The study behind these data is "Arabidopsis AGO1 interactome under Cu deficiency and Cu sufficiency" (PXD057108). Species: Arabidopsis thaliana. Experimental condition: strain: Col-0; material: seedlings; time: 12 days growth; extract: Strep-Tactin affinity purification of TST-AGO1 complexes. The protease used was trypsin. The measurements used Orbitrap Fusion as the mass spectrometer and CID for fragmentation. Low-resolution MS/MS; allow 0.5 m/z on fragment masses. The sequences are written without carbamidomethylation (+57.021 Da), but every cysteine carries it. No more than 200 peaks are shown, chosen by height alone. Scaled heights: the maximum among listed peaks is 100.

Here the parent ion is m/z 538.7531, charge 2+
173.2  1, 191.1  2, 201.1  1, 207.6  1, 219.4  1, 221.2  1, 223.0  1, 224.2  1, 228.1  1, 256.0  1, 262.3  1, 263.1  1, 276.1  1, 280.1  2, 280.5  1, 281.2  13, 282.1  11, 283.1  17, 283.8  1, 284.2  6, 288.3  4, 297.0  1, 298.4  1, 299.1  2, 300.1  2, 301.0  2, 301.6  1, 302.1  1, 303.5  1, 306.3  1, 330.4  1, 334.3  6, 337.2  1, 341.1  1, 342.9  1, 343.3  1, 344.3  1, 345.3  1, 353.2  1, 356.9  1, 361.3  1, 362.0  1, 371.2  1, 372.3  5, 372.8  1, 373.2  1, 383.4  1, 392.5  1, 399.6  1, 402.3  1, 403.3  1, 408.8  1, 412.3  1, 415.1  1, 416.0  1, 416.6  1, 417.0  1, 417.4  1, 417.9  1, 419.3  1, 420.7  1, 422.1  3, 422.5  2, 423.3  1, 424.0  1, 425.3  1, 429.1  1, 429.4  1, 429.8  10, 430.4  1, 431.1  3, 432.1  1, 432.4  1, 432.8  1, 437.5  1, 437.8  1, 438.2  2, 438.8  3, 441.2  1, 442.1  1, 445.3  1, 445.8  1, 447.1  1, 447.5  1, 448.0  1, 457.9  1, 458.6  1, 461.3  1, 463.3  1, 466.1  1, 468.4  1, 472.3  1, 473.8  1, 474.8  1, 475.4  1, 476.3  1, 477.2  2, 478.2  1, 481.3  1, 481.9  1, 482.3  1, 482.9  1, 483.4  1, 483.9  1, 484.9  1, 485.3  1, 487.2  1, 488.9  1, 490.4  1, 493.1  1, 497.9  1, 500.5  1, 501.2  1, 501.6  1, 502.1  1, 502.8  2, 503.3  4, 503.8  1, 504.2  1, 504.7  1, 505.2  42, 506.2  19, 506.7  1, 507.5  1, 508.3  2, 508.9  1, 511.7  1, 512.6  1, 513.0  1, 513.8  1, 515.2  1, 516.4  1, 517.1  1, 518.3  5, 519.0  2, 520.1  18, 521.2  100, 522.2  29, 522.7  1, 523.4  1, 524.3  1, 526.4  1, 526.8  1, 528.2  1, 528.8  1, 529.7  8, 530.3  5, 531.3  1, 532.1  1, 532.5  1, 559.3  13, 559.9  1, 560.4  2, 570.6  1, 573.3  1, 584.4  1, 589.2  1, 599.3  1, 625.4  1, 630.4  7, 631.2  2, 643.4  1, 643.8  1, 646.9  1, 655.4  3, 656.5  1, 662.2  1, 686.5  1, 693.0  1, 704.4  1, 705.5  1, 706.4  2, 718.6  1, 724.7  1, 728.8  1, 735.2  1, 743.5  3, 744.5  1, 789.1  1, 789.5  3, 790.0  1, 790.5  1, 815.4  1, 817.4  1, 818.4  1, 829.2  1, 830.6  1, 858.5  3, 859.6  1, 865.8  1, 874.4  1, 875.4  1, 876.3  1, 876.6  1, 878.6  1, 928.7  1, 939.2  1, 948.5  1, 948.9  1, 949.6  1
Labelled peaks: 422.1 -> y3 +CSR; 559.3 -> y4 +H; 280.1 -> y4++; 630.4 -> y5 +A; 743.5 -> y6 +L; 372.3 -> y6++; 858.5 -> y7 +D; 429.8 -> y7++; 503.3 -> y8++ +F; 334.3 -> b3 +AFD; 518.3 -> b5 +LA; 655.4 -> b6 +H; 191.1 -> a2; 529.7 -> precursor-H2O++; 631.2 -> y5 isotope; 656.5 -> b6 isotope; 744.5 -> y6 isotope; 859.6 -> y7 isotope
Leading candidate: AFDLAHCSR - very likely; alternatively AFDIAHCSR - long shot
The sequence fits with Ile and with Leu.
Monoisotopic mass: 1075.4869 Da
Precursor error: +4.4 ppm
Bond coverage: 6 of 8